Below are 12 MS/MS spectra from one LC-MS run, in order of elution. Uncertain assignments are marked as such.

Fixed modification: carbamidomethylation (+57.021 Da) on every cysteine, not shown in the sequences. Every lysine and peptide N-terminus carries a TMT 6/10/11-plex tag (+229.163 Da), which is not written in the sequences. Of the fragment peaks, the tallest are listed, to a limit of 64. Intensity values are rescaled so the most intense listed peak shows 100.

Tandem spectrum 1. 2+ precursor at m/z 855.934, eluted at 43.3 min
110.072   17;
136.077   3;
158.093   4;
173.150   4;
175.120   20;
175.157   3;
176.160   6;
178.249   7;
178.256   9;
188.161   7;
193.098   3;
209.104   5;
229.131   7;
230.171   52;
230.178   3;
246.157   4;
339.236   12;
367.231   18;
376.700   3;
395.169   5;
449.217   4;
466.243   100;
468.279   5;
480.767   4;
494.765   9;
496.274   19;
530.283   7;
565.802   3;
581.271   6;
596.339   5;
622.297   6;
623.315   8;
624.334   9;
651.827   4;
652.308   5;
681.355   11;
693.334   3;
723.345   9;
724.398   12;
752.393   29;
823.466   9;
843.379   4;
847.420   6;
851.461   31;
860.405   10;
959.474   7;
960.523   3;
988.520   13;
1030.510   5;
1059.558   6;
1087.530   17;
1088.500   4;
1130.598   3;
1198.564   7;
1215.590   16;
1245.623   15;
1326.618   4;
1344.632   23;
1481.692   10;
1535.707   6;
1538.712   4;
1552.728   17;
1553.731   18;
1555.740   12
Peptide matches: {"HEQGAVHAADGYAR": 0.99}
PTMs: only the fixed ones
Calculated monoisotopic mass: 1709.8437 Da
Intensity explained: 82%
Protein: Acetolactate synthase (Dhaf_3617, B8FQU7)
Assigned peaks:
175.120,y1
246.157,y2
466.243,y4
581.271,y5
652.308,y6
723.345,y7
860.405,y8
959.474,y9
1030.510,y10
1087.530,y11
1215.590,y12
1344.632,y13
367.231,b1
496.274,b2
624.334,b3
681.355,b4
752.393,b5
851.461,b6
988.520,b7
494.765,b7++
1059.558,b8
530.283,b8++
1130.598,b9
565.802,b9++
1245.623,b10
623.315,b10++
651.827,b11++
158.093,y1-NH3
229.131,y2-NH3
449.217,y4-NH3
843.379,y8-NH3
1198.564,y12-NH3
1326.618,y13-H2O
339.236,a1
468.279,a2
596.339,a3
724.398,a5
823.466,a6
960.523,a7
847.420,parent-NH3++
209.104,int HA
395.169,int HAAD
110.072,immonium H
136.077,immonium Y
230.171,intact tag

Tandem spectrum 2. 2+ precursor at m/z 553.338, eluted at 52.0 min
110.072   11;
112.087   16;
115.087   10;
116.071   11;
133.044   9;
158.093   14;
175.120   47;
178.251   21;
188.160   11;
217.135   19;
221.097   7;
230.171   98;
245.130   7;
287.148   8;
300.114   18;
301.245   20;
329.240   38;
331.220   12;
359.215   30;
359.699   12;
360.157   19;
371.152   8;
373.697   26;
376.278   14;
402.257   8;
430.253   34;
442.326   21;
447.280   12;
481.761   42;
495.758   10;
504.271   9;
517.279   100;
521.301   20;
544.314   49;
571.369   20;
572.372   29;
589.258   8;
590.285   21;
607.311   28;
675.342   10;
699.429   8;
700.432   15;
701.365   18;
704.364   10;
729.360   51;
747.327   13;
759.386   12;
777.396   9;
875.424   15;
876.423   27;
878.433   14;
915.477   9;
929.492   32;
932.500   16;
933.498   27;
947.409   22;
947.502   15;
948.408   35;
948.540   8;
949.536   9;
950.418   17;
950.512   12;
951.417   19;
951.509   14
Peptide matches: {"EGVSGAK": 0.45}
Assigned peaks:
376.278,y1
359.215,b1
331.220,a1
230.171,intact tag

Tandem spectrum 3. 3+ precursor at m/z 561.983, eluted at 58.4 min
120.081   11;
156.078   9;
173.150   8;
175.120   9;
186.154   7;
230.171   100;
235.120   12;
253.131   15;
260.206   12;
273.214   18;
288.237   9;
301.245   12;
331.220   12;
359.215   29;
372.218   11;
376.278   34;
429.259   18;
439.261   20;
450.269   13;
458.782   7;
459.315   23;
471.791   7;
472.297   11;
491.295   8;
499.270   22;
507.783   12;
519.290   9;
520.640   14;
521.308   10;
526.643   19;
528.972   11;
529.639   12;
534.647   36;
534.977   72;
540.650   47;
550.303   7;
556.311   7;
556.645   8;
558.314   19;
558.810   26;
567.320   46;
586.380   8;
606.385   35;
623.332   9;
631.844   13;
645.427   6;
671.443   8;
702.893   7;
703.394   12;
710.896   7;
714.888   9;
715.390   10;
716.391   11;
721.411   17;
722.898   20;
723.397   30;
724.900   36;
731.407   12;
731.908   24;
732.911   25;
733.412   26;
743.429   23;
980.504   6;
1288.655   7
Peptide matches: {"ELRDRDFM[Oxidation]K": 0.99}
PTMs: oxidation on M8
Calculated monoisotopic mass: 1682.9180 Da
Intensity explained: 36%
Protein: Large ribosomal subunit protein uL14 (rplN, B8G1X6)
Assigned peaks:
376.278,y1
359.215,b1
472.297,b2
743.429,b4
372.218,b4++
450.269,b5++
507.783,b6++
459.315,y2-CH4SO
606.385,y3-CH4SO
721.411,y4-CH4SO
499.270,b6-NH3++
331.220,a1
540.650,parent-CH4SO+++
556.311,parent-NH3+++
120.081,immonium F
230.171,intact tag
556.645,parent-NH3+++ isotope

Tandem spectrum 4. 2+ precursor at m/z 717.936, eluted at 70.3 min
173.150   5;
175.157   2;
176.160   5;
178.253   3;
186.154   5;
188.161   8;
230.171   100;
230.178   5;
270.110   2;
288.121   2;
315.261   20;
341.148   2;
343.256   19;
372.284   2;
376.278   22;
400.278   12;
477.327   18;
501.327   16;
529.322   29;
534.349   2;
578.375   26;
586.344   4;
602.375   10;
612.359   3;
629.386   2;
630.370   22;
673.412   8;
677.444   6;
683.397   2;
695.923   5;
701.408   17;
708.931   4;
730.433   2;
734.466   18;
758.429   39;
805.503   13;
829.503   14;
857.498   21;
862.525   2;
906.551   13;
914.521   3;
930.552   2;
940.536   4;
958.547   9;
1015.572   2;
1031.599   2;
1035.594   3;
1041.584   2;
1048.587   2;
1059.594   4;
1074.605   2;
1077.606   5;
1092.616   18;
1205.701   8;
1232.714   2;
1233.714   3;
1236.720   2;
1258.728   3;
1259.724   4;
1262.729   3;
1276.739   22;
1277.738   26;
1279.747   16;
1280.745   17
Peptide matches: {"LGETAGVTTK": 0.99}
PTMs: only the fixed ones
Calculated monoisotopic mass: 1433.8495 Da
Intensity explained: 75%
Protein: Pirin domain protein (Dhaf_4026, B8FT20)
Assigned peaks:
376.278,y1
477.327,y2
578.375,y3
677.444,y4
734.466,y5
805.503,y6
906.551,y7
1035.594,y8
1092.616,y9
343.256,b1
400.278,b2
529.322,b3
630.370,b4
701.408,b5
758.429,b6
857.498,b7
958.547,b8
1059.594,b9
1074.605,y9-H2O
612.359,b4-H2O
683.397,b5-H2O
940.536,b8-H2O
1041.584,b9-H2O
315.261,a1
372.284,a2
501.327,a3
602.375,a4
673.412,a5
730.433,a6
829.503,a7
930.552,a8
1031.599,a9
708.931,parent-H2O++
270.110,int GET-H2O
288.121,int GET
230.171,intact tag

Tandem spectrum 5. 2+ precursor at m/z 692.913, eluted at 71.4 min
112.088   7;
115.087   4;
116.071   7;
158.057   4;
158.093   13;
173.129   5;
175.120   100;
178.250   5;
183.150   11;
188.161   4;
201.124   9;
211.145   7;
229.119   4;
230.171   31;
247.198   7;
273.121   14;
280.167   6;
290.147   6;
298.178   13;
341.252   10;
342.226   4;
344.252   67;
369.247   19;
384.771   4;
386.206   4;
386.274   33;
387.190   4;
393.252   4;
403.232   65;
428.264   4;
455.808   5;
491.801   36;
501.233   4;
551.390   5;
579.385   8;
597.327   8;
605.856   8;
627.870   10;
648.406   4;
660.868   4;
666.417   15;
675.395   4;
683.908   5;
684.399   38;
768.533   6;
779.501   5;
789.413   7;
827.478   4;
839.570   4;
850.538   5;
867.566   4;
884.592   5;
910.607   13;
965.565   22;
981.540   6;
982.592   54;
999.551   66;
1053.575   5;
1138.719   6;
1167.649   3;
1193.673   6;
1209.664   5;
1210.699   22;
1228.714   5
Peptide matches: {"RPISIADIDR": 0.99}
PTMs: only the fixed ones
Calculated monoisotopic mass: 1383.8037 Da
Intensity explained: 74%
Protein: Oxidoreductase FAD/NAD(P)-binding domain protein (Dhaf_4015, B8FT09)
Assigned peaks:
175.120,y1
290.147,y2
403.232,y3
789.413,y7
999.551,y9
386.274,b1
867.566,b6
982.592,b7
491.801,b7++
1210.699,b9
605.856,b9++
158.093,y1-NH3
273.121,y2-NH3
386.206,y3-NH3
501.233,y4-NH3
981.540,y9-H2O
579.385,b3-NH3
666.417,b4-NH3
779.501,b5-NH3
850.538,b6-NH3
965.565,b7-NH3
1193.673,b9-NH3
839.570,a6
683.908,parent-H2O++
684.399,parent-NH3++
173.129,int IS-CO
183.150,int PI-CO
201.124,int IS
211.145,int PI
229.119,int DI
280.167,int PIS-H2O
298.178,int PIS
387.190,int SIAD
597.327,int PISIAD
112.088,immonium R-NH3
230.171,intact tag

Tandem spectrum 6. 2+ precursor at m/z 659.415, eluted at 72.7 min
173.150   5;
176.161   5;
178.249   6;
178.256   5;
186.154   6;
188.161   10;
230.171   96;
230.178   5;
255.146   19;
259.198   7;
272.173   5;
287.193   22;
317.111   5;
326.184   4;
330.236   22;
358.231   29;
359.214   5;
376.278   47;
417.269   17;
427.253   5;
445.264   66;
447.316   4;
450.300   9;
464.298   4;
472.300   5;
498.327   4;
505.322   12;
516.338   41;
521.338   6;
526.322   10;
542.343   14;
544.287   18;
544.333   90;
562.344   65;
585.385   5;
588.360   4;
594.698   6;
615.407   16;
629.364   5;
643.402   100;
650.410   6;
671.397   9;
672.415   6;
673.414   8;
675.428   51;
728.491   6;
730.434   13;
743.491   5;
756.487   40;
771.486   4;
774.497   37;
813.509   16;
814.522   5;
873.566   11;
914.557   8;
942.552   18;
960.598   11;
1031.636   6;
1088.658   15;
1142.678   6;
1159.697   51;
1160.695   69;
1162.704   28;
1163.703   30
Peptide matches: {"GASVVIGEK": 0.99}
PTMs: only the fixed ones
Calculated monoisotopic mass: 1316.8069 Da
Intensity explained: 67%
Protein: UDP-N-acetylmuramoyl-tripeptide--D-alanyl-D-alanine ligase (murF, B8FT60)
Assigned peaks:
376.278,y1
505.322,y2
562.344,y3
675.428,y4
774.497,y5
873.566,y6
960.598,y7
1031.636,y8
287.193,b1
358.231,b2
445.264,b3
544.333,b4
643.402,b5
756.487,b6
813.509,b7
942.552,b8
427.253,b3-H2O
526.322,b4-H2O
259.198,a1
330.236,a2
417.269,a3
516.338,a4
615.407,a5
728.491,a6
914.557,a8
650.410,parent-H2O++
230.171,intact tag

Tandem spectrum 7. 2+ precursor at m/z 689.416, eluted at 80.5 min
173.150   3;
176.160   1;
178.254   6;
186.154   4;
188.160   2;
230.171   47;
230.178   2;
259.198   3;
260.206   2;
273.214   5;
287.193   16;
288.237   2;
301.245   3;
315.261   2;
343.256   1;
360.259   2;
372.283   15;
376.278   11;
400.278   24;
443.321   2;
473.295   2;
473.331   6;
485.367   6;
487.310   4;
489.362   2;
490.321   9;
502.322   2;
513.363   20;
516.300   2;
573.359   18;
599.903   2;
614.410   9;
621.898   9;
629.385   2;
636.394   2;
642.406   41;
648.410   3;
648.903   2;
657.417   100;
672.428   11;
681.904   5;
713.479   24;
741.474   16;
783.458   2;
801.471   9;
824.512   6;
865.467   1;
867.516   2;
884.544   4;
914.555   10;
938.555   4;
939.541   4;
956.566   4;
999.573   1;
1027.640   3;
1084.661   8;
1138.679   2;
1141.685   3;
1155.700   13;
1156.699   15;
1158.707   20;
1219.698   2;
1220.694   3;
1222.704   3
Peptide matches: {"GLLEVM[Oxidation]NK": 0.99}
PTMs: oxidation on M6
Calculated monoisotopic mass: 1376.8103 Da
Intensity explained: 71%
Protein: Uncharacterized protein (Dhaf_4157, B8FTS3)
Assigned peaks:
376.278,y1
490.321,y2
865.467,y5
287.193,b1
400.278,b2
513.363,b3
642.406,b4
741.474,b5
473.295,y2-NH3
573.359,y3-CH4SO
672.428,y4-CH4SO
801.471,y5-CH4SO
914.555,y6-CH4SO
1027.640,y7-CH4SO
824.512,b6-CH4SO
938.555,b7-CH4SO
259.198,a1
372.283,a2
485.367,a3
614.410,a4
713.479,a5
657.417,parent-CH4SO++
230.171,intact tag

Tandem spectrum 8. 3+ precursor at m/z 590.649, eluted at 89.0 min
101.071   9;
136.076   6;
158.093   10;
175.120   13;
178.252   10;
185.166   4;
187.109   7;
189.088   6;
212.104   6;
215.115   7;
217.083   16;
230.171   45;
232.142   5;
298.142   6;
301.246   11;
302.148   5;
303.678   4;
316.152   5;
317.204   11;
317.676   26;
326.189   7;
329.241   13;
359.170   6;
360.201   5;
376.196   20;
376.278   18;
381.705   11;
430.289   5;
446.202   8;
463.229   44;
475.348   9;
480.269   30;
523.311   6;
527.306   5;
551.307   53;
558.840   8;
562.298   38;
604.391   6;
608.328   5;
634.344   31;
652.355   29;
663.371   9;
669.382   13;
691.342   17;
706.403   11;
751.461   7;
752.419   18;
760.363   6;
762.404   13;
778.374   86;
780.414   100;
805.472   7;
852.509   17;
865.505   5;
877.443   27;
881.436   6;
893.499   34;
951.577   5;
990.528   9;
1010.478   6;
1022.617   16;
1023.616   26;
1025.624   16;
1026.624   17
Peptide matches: {"SYATQLVSEVSGSGR": 0.99}
PTMs: only the fixed ones
Calculated monoisotopic mass: 1768.9158 Da
Intensity explained: 70%
Protein: DNA topoisomerase 3 (topB, B8FZ29)
Assigned peaks:
175.120,y1
232.142,y2
376.196,y4
463.229,y5
562.298,y6
691.342,y7
778.374,y8
877.443,y9
990.528,y10
317.204,b1
480.269,b2
551.307,b3
652.355,b4
780.414,b5
893.499,b6
158.093,y1-NH3
215.115,y2-NH3
302.148,y3-NH3
359.170,y4-NH3
446.202,y5-NH3
760.363,y8-H2O
634.344,b4-H2O
762.404,b5-H2O
523.311,a3
752.419,a5
865.505,a6
187.109,int VS
189.088,int SE-CO
217.083,int SE
298.142,int VSE-H2O
316.152,int VSE
101.071,immonium Q
136.076,immonium Y
230.171,intact tag

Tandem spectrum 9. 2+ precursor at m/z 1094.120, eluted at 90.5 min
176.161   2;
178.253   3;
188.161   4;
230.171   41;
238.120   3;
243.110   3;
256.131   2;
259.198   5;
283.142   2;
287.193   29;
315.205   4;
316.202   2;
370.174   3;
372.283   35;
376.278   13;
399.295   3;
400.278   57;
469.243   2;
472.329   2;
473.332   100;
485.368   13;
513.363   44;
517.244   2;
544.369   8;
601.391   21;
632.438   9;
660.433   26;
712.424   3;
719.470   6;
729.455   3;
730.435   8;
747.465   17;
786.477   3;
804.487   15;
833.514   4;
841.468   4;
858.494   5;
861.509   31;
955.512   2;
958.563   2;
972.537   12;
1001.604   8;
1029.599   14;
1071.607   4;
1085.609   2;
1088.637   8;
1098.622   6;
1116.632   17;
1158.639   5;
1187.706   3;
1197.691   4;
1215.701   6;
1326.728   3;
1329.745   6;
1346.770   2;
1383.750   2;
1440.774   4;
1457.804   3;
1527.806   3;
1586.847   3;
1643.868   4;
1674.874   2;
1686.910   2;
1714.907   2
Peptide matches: {"GIIFSGGPASVNQEGAPK": 0.99}
PTMs: only the fixed ones
Calculated monoisotopic mass: 2186.2101 Da
Intensity explained: 96%
Protein: GMP synthase [glutamine-hydrolyzing] (guaA, B8FNW7)
Assigned peaks:
376.278,y1
473.332,y2
544.369,y3
601.391,y4
730.435,y5
858.494,y6
972.537,y7
1071.607,y8
1158.639,y9
1326.728,y11
1383.750,y12
1440.774,y13
1527.806,y14
1674.874,y15
287.193,b1
400.278,b2
513.363,b3
660.433,b4
747.465,b5
804.487,b6
861.509,b7
958.563,b8
1029.599,b9
1116.632,b10
1215.701,b11
1329.745,b12
1457.804,b13
1586.847,b14
1643.868,b15
1714.907,b16
712.424,y5-H2O
841.468,y6-NH3
955.512,y7-NH3
729.455,b5-H2O
786.477,b6-H2O
1098.622,b10-H2O
1197.691,b11-H2O
259.198,a1
372.283,a2
485.368,a3
632.438,a4
719.470,a5
833.514,a7
1001.604,a9
1088.637,a10
1187.706,a11
1686.910,a16
1085.609,parent-NH3++
238.120,int PAS-H2O
243.110,int NQ
256.131,int PAS
283.142,int GGPA
469.243,int PASVN
230.171,intact tag

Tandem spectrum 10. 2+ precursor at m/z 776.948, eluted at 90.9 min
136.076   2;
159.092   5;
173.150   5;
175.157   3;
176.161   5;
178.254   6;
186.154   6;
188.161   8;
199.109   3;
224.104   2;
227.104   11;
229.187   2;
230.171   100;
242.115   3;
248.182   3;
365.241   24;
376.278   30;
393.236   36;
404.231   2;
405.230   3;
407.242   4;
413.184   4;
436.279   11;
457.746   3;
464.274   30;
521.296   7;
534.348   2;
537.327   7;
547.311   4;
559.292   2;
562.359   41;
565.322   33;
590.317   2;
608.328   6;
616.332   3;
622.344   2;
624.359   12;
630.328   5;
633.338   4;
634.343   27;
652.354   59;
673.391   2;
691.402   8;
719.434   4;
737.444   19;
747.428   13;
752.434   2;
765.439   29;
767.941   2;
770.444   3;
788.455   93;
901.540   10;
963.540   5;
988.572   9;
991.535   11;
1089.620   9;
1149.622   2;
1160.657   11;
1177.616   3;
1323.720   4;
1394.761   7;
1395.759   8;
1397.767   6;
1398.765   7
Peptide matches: {"YATSLPEWK": 0.99}
PTMs: only the fixed ones
Calculated monoisotopic mass: 1551.8703 Da
Intensity explained: 84%
Protein: Probable membrane transporter protein (Dhaf_0238, B8G0N7)
Assigned peaks:
376.278,y1
562.359,y2
691.402,y3
788.455,y4
901.540,y5
988.572,y6
1089.620,y7
1160.657,y8
393.236,b1
464.274,b2
565.322,b3
652.354,b4
765.439,b5
991.535,b7
1177.616,b8
673.391,y3-H2O
770.444,y4-H2O
547.311,b3-H2O
634.343,b4-H2O
747.428,b5-H2O
365.241,a1
436.279,a2
537.327,a3
624.359,a4
737.444,a5
963.540,a7
1149.622,a8
767.941,parent-H2O++
199.109,int PE-CO
227.104,int PE
413.184,int PEW
136.076,immonium Y
159.092,immonium W
230.171,intact tag

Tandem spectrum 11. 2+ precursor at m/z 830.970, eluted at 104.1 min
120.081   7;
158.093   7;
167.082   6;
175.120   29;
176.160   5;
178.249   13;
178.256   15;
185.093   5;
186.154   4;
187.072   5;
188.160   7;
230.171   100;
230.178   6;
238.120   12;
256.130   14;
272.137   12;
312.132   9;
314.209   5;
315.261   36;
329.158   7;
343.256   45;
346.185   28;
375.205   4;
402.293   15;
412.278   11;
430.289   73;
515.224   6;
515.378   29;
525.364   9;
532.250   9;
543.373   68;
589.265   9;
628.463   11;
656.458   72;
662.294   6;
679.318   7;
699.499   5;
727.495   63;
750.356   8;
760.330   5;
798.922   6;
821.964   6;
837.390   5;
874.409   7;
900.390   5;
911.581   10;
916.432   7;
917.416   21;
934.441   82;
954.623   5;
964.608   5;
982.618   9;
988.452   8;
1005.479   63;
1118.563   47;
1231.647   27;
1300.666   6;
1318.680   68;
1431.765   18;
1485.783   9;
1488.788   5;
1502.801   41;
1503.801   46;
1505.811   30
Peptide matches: {"LSLLAPSAFGEGNR": 0.99}
PTMs: only the fixed ones
Calculated monoisotopic mass: 1659.9147 Da
Intensity explained: 82%
Protein: ATPase (Dhaf_0055, B8FY19)
Assigned peaks:
175.120,y1
346.185,y3
532.250,y5
679.318,y6
750.356,y7
837.390,y8
934.441,y9
1005.479,y10
1118.563,y11
1231.647,y12
1318.680,y13
343.256,b1
430.289,b2
543.373,b3
656.458,b4
727.495,b5
911.581,b7
982.618,b8
158.093,y1-NH3
272.137,y2-NH3
329.158,y3-NH3
515.224,y5-NH3
662.294,y6-NH3
916.432,y9-H2O
917.416,y9-NH3
988.452,y10-NH3
1300.666,y13-H2O
412.278,b2-H2O
525.364,b3-H2O
964.608,b8-H2O
315.261,a1
402.293,a2
515.378,a3
628.463,a4
699.499,a5
954.623,a8
821.964,parent-H2O++
167.082,int PS-H2O
185.093,int PS
187.072,int GE
238.120,int APS-H2O
256.130,int APS
314.209,int SLL
589.265,int PSAFGE
120.081,immonium F
230.171,intact tag

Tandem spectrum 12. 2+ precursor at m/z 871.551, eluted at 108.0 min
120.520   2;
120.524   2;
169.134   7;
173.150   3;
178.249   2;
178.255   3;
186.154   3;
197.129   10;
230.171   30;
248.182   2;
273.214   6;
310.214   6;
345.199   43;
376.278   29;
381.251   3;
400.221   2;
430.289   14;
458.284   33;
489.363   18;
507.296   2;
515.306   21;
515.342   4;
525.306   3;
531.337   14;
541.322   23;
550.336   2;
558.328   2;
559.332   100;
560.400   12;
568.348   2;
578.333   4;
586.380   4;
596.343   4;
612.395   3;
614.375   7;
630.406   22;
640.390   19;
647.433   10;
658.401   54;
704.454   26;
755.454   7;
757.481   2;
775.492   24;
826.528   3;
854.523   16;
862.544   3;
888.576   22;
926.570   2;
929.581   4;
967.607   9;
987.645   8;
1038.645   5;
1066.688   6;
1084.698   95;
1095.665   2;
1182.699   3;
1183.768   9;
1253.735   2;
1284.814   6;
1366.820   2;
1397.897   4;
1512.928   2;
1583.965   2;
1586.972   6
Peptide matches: {"DLTVPVLAGSALK": 0.99}
PTMs: only the fixed ones
Calculated monoisotopic mass: 1741.0755 Da
Intensity explained: 88%
Protein: Elongation factor G (Dhaf_2972, B8FYS2)
Assigned peaks:
376.278,y1
489.363,y2
560.400,y3
647.433,y4
704.454,y5
775.492,y6
888.576,y7
987.645,y8
1084.698,y9
1183.768,y10
1284.814,y11
1397.897,y12
345.199,b1
458.284,b2
559.332,b3
658.401,b4
755.454,b5
854.523,b6
967.607,b7
1038.645,b8
1095.665,b9
1182.699,b10
1253.735,b11
1366.820,b12
630.406,y4-NH3
757.481,y6-H2O
1066.688,y9-H2O
541.322,b3-H2O
640.390,b4-H2O
430.289,a2
531.337,a3
826.528,a6
862.544,parent-H2O++
169.134,int VP-CO
197.129,int VP
310.214,int PVL
381.251,int PVLA
525.306,int PVLAGS
230.171,intact tag

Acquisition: The sample derives from Desulfitobacterium hafniense DCB-2. The sample: strain: DCB-2; material: cells; extract: OFF-Gel peptide fraction; fraction: 07. enzyme=trypsin. These are HCD spectra acquired on Orbitrap Fusion Lumos.